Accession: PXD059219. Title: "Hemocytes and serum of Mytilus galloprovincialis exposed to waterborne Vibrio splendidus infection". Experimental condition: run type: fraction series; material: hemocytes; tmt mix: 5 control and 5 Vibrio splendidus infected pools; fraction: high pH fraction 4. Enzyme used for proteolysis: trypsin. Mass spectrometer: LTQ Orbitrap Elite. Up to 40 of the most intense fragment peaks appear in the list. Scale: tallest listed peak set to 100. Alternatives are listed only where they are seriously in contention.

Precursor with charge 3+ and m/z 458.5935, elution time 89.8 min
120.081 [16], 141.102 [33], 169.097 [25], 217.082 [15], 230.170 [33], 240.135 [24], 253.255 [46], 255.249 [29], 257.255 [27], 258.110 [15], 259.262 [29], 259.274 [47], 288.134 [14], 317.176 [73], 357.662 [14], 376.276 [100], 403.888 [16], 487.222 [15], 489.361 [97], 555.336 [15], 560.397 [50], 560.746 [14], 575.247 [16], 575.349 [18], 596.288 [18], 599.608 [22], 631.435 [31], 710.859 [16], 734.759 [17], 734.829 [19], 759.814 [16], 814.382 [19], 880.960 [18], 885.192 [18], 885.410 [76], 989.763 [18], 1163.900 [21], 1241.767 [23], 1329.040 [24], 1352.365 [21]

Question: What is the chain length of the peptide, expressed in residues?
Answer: The peptide is 11 residues long.

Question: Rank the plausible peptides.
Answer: WTTDAAPAAIK(tmt)
Estimated probability: 0.99

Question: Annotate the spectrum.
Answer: cleaved tag (230.170) | int AAP (240.135) | int DAA (258.110) | b2 (288.134) | y1 (376.276) | y2 (489.361) | y3 (560.397) | b5 (575.247) | y4 (631.435) | b9 (885.410)

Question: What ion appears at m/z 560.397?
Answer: Peak at m/z 560.397, assigned y3: the last 3 residues (AIK), charge 1+.